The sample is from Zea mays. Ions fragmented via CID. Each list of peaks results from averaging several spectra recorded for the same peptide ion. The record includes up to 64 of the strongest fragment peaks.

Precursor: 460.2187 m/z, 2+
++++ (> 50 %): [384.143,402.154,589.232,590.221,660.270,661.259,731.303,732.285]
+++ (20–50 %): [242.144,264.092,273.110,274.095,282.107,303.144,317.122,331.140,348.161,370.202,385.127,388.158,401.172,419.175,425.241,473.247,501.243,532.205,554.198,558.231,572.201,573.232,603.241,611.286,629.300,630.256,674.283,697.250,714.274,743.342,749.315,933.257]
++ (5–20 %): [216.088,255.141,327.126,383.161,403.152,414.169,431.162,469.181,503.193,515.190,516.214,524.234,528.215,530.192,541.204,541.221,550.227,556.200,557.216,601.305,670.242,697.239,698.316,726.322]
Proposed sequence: GIAAGMQNTG (99%)
Theoretical neutral mass: 918.4229 Da; Bond coverage: 6 of 9; Protein's organism: Zea mays; Residues the ladder does not order: G1-I2, A4-G5, T9-G10
Annotated peaks: b(3) at 242.14, y(3)-H2O at 273.11, y(3)-NH3 at 274.10, int GMQ at 317.12, int AAGM at 331.14, b(5) at 370.20, int AGMQ at 388.16, y(4)-H2O at 401.17, y(4)-NH3 at 402.15, y(4)-NH3 13C at 403.15, y(4) at 419.18, int GMQN at 431.16, a(6) at 473.25, b(6) at 501.24, y(5)-H2O at 532.21, y(5) at 550.23, y(6)-H2O at 589.23, y(6)-NH3 at 590.22, a(7) at 601.31, b(7)-H2O at 611.29, b(7) at 629.30, y(7)-H2O at 660.27, y(7)-NH3 at 661.26, b(8)-NH3 at 726.32, y(8)-H2O at 731.30, y(8)-NH3 at 732.29, b(8) at 743.34, y(8) at 749.32